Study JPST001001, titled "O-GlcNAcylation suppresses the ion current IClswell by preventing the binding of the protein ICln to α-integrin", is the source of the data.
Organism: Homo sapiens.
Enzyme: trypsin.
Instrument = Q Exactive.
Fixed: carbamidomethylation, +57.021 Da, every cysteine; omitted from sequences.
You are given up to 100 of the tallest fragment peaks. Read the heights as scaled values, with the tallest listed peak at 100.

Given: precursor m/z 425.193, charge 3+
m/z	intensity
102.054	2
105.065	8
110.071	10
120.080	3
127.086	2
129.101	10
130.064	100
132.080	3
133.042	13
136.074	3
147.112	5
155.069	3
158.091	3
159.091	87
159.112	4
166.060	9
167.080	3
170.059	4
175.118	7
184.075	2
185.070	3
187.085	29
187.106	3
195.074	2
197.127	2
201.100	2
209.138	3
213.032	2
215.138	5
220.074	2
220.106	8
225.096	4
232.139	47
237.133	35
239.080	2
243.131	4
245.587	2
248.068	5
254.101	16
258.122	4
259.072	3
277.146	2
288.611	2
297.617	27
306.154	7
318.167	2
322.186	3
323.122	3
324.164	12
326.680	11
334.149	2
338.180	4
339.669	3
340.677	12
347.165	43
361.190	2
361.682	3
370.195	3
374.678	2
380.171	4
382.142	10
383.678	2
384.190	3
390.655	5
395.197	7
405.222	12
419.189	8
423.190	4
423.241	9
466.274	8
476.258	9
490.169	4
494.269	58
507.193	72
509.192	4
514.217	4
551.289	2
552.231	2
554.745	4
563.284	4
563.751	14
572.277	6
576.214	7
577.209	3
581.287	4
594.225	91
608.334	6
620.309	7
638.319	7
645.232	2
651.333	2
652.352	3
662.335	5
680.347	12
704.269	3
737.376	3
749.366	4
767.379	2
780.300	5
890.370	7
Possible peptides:
* VHSVAWSCDGR (firm, 99%)
Modifications: only the fixed ones
Share of listed intensity explained: 64%
Bonds covered: 8 of 10
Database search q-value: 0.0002
Protein: THO complex subunit 3 (THOC3, Q96J01)
Location: 58-68
Protein's organism: Homo sapiens
Measured neutral mass: 1272.557 Da
Assignments:
y1: 175.118
y2: 232.139
y3: 347.165
y4: 507.193
y4^2: 254.101
y5: 594.225
y5^2: 297.617
y6: 780.300
y6^2: 390.655
b2: 237.133
b3: 324.164
b5: 494.269
b6: 680.347
b6^2: 340.677
b7: 767.379
b7^2: 384.190
y1-NH3: 158.091
y4-NH3: 490.169
y4-NH3^2: 245.587
y5-H2O: 576.214
y5-H2O^2: 288.611
y6-NH3^2: 382.142
b3-H2O: 306.154
b4-H2O: 405.222
b5-H2O: 476.258
b6-H2O: 662.335
b7-H2O: 749.366
a2: 209.138
a5: 466.274
a6: 652.352
prec-H2O^3: 419.189
SV-CO internal: 159.112
SV internal: 187.106
SC-CO internal: 220.074
HS internal: 225.096
SC internal: 248.068
AW internal: 258.122
imm H: 110.071
imm C(cam): 133.042
imm W: 159.091